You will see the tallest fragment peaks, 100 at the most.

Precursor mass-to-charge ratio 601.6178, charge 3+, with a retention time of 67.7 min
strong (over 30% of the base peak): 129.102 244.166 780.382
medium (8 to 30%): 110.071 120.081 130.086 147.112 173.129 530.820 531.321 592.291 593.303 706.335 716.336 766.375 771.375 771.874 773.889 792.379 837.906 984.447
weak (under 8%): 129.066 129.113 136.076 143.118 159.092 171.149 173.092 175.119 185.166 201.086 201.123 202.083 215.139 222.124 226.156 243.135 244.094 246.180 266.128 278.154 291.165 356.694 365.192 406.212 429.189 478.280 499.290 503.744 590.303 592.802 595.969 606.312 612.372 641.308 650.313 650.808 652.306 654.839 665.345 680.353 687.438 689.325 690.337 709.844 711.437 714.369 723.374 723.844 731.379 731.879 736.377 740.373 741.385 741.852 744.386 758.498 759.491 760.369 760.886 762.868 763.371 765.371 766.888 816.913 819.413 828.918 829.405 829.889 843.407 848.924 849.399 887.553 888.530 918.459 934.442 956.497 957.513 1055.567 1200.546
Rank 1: VAGHIDFEDLNWQMK [90%]
PTMs: none
Share of listed intensity explained: 24%
Protein match: Retinol dehydrogenase 13 (Rdh13, Q8CEE7)
Protein positions: 178-192
Observed mass: 1801.832 Da
Labelled peaks: 110.07 [imm H], 120.08 [imm F], 129.10 [y1-H2O], 130.09 [y1-NH3], 143.12 [a2], 147.11 [y1], 159.09 [imm W], 278.15 [y2], 365.19 [b4], 406.21 [y3], 429.19 [internal-NWQ], 478.28 [b5], 592.29 [y4], 593.30 [b6], 706.34 [y5], 740.37 [b7], 819.41 [y6], 934.44 [y7], 984.45 [b9]

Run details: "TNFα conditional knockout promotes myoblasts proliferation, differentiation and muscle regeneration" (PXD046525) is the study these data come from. The sample was prepared from Mus musculus. Sample conditions: material: primary myoblasts; genotype: floxed control (Tnf flox); time: 2 days differentiation; extract: cytoplasmic protein fraction. The peptides come from proteins digested with trypsin. Tandem mass spectra were obtained on Orbitrap Exploris 480 by means of HCD fragmentation.